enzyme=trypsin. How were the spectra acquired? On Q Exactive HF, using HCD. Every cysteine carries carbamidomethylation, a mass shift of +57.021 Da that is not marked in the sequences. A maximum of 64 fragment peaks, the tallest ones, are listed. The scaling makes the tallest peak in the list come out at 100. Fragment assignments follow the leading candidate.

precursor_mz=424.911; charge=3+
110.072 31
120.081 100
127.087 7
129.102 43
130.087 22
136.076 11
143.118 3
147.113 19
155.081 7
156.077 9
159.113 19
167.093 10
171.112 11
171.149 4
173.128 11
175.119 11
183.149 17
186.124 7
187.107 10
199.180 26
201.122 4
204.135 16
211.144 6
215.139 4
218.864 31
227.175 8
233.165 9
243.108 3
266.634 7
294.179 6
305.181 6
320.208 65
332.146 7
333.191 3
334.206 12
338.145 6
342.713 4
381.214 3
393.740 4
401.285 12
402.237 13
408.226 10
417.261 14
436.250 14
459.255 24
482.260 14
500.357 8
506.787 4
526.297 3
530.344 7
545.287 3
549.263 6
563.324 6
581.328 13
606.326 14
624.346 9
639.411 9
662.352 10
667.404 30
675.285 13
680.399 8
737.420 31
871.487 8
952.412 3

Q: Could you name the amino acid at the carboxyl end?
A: Lysine (K)

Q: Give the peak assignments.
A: 147.113 is y1, 204.135 is y2, 305.181 is y3, 402.237 is y4, 459.255 is y5, 606.326 is y6, 506.787 is y9(2+), 563.324 is y10(2+), 417.261 is b3, 530.344 is b4, 667.404 is b5, 334.206 is b5(2+), 871.487 is b7, 436.250 is b7(2+), 129.102 is y1-H2O, 130.087 is y1-NH3, 186.124 is y2-H2O, 187.107 is y2-NH3, 526.297 is b9-H2O(2+), 233.165 is a2, 639.411 is a5, 127.087 is int(GP-CO), 155.081 is int(GP), 110.072 is immonium H, 120.081 is immonium F

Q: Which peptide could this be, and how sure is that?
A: FIRIHFGPTGK, very high